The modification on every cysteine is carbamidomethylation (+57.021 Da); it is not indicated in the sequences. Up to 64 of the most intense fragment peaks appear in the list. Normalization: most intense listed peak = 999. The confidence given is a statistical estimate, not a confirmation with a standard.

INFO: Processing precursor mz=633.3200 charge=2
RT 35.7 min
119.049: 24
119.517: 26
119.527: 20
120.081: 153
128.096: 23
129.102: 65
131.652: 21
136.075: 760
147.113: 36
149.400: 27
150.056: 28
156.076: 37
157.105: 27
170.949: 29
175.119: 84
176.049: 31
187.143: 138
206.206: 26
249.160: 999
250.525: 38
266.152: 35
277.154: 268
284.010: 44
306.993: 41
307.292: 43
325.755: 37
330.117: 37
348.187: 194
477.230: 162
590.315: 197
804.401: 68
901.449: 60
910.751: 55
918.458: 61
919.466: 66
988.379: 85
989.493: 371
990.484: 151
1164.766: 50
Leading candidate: YLANDVIQ[Deamidated]NSK (very likely); else YLANDVIQN[Deamidated]SK (long shot)
Mods: deamidation on Q8
Chemical formula: C55H88N14O20
Mass error: -3.5 ppm
Share of listed intensity explained: 70%
Bond coverage: 7 of 10
Neutral mass: 1264.625 Da
Ions assigned for the first candidate: 129.102 y1-H2O | 136.075 Y immonium | 147.113 y1 | 249.160 a2 | 277.154 b2 | 348.187 b3 | 477.230 y4 | 590.315 y5 | 804.401 y7 | 918.458 b8 | 919.466 b8 M+1 | 989.493 y9

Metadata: Species sampled: Homo sapiens. Fragmentation used: HCD.